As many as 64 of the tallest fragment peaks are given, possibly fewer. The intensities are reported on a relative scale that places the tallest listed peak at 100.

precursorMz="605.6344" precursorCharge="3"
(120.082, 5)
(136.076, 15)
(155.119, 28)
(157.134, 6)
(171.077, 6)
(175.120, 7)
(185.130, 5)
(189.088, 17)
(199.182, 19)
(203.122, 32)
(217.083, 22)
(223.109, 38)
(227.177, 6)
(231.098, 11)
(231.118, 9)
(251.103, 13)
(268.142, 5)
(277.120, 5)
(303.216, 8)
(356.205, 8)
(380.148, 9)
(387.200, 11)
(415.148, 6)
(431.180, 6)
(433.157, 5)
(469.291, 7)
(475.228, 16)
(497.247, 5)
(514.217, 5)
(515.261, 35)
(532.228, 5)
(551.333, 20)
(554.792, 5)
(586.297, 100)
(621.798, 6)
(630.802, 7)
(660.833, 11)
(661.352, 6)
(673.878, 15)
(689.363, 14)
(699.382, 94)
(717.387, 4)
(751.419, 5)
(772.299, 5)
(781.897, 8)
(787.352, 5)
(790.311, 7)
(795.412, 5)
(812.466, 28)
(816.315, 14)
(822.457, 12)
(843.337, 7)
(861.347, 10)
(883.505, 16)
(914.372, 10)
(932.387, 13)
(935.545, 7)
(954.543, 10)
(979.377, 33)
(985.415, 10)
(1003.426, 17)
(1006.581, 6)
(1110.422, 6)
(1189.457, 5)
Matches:
#1 SESEVEEAAAIIAQRPD [firm, 99%]
Chemical formula: C75H123N21O31; Calculated monoisotopic mass: 1813.8694 Da; Precursor error: +6.6 ppm; Neutral mass: 1813.881 Da; Order taken from the database: S1-E2, S3-E4, P16-D17
Assigned peaks: y2 231.098, y3 387.200, y4 515.261, y5 586.297, y6 699.382, y7 812.466, y8 883.505, y9 954.543, b2 217.083, b4 433.157, b5 532.228, b7 790.311, b8 861.347, b9 932.387, b10 1003.426, y4-18 497.247, b4-18 415.148, b5-18 514.217, b7-18 772.299, b8-18 843.337, b9-18 914.372, b10-18 985.415, a2 189.088, int(AI-28) 157.134, int(AI) 185.130, int(II-28) 199.182, int(II) 227.177, int(AQR) 356.205, int(IAQR) 469.291

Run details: This one is from Homo sapiens. Acquired with HCD fragmentation.